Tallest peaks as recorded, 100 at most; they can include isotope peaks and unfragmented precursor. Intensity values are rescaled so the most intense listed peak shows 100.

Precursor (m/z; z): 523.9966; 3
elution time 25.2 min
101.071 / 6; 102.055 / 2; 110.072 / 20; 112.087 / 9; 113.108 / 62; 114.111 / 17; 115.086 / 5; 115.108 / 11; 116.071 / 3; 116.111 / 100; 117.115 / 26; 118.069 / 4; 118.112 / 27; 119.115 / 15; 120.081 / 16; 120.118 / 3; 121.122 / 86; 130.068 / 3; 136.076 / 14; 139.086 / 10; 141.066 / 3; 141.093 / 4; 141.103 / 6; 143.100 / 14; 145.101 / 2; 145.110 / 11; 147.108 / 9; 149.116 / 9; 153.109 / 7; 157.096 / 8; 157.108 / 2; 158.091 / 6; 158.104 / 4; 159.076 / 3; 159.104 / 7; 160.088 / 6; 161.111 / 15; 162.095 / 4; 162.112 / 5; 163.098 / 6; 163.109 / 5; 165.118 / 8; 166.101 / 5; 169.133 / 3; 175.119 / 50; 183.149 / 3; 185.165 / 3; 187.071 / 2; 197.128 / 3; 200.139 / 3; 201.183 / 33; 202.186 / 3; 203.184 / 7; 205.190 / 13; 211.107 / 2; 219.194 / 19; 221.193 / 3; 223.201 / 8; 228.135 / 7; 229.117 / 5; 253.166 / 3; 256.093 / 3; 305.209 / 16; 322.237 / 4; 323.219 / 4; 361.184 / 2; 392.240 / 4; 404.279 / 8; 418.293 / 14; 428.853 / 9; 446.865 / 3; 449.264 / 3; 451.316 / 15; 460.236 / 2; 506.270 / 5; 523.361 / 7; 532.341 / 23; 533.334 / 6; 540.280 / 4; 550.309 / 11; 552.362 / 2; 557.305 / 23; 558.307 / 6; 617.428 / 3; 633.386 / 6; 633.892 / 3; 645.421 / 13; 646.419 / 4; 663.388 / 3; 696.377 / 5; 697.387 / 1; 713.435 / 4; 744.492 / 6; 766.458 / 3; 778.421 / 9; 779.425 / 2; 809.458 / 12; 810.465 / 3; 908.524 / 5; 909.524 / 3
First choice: (itraq8)-LNLVIRPVGER
Certainty: 99%
PTMs: an iTRAQ 8-plex tag on the N-terminus | Error: +0.7 ppm | Share of listed intensity explained: 54% | Bond coverage: 7 of 10 | Protein: Ubiquitin like 4A (A0A3Q1EY83) | Residues: 67-77 | Organism: Acanthochromis polyacanthus | Neutral mass: 1568.968 Da
Ions assigned:
ion	m/z
E immonium	102.06
R-NH3 immonium	112.09
reporter	113.11
reporter	114.11
reporter	115.11
reporter	116.11
reporter	117.12
reporter	118.11
reporter	119.12
reporter	120.12
reporter	121.12
y1-H2O+	157.11
y1-NH3+	158.09
y1+	175.12
y3+	361.18
b1+	418.29
b2+	532.34
y5-NH3+	540.28
y5+	557.31
y5+ M+1	558.31
a3+	617.43
b3+	645.42
b3+ M+1	646.42
y6-NH3+	696.38
y6-NH3+ M+1	697.39
b4+	744.49
y7-NH3+	809.46
y7-NH3+ M+1	810.47
y8-NH3+	908.52
y8-NH3+ M+1	909.52

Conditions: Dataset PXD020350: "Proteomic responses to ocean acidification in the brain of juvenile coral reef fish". The sample under study is from Acanthochromis polyacanthus. Recorded for this sample: material: whole brain; time: juvenile, 5 weeks old; extract: protein, tryptic peptides, SCX fractionated; mixed channels: control and elevated CO2 (short-term, long-term, inter-generational) for sensitive and tolerant parental phenotypes. Enzyme: trypsin. Source instrument: Q Exactive HF.